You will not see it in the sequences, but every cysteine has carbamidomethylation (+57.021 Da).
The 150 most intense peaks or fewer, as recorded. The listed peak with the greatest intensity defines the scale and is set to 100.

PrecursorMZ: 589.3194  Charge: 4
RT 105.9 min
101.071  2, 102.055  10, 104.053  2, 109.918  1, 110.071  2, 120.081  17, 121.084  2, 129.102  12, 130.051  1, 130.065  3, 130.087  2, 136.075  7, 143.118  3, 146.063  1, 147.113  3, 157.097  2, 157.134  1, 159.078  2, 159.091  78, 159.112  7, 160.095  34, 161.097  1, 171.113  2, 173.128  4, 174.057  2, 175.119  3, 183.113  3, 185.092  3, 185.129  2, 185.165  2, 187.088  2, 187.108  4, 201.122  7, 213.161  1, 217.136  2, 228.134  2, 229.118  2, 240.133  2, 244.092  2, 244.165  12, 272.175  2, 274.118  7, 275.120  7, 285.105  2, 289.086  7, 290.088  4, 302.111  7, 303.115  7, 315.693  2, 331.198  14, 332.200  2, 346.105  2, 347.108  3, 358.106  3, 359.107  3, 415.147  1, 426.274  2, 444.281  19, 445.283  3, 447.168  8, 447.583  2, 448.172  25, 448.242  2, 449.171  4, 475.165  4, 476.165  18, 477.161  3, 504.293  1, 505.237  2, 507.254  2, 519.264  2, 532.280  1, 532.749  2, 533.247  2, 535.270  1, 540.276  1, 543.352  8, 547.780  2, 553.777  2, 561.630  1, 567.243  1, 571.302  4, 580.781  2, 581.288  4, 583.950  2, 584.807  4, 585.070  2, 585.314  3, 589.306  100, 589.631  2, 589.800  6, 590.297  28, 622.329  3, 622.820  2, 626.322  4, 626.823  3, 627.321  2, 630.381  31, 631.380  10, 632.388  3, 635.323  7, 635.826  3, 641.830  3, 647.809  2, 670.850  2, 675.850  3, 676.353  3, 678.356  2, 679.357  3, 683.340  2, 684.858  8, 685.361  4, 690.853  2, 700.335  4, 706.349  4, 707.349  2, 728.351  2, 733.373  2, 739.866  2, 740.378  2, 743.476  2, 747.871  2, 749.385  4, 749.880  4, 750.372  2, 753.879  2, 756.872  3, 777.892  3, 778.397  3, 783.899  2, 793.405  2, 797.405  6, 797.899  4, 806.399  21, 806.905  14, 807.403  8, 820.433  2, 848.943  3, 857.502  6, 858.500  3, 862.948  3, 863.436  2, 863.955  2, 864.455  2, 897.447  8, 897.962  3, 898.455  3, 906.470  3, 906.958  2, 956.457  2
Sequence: SPDDERKQIVTVEGGLSVISPK
How sure: confident
Mods: none; Formula: C101H172N28O36; Calculated monoisotopic mass: 2353.2489 Da; Precursor error: -0.2 ppm; Intensity explained: 33%; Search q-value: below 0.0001; Neutral mass: 2353.248 Da; Order taken from the database: S1-P2, E5-Q8
Identified fragments: [(101.071, "immonium Q"), (102.055, "immonium E"), (129.102, "y1-18"), (130.087, "y1-17"), (147.113, "y1"), (157.097, "a2"), (185.092, "b2"), (228.134, "internal GGL"), (244.092, "internal EGG"), (244.165, "y2"), (272.175, "y5^2"), (315.693, "y6^2"), (331.198, "y3"), (332.200, "y3 M+1"), (415.147, "b4"), (426.274, "y4-18"), (444.281, "y4"), (445.283, "y4 M+1"), (535.270, "b9^2"), (543.352, "y5"), (584.807, "b10^2"), (585.070, "precursor-17^4"), (626.322, "b11-18^2"), (626.823, "b11-18^2 M+1"), (627.321, "b11-18^2 M+2"), (630.381, "y6"), (631.380, "y6 M+1"), (632.388, "y6 M+2"), (635.323, "b11^2"), (635.826, "b11^2 M+1"), (675.850, "b12-18^2"), (676.353, "b12-18^2 M+1"), (684.858, "b12^2"), (685.361, "b12^2 M+1"), (740.378, "b13-18^2"), (743.476, "y7"), (749.385, "b13^2"), (777.892, "b14^2"), (778.397, "b14^2 M+1"), (797.405, "b15-18^2"), (806.399, "b15^2"), (806.905, "b15^2 M+1"), (807.403, "b15^2 M+2"), (857.502, "y9"), (858.500, "y9 M+1"), (862.948, "b16^2"), (897.447, "b17-18^2"), (897.962, "b17-17^2"), (906.470, "b17^2"), (956.457, "b8")]

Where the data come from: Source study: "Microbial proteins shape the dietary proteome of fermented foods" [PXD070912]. Recorded for this sample: material: tempeh; extract: SDS lysate, S-Trap tryptic peptides. Cleaved with trypsin. Measured on Orbitrap Exploris 480 (HCD).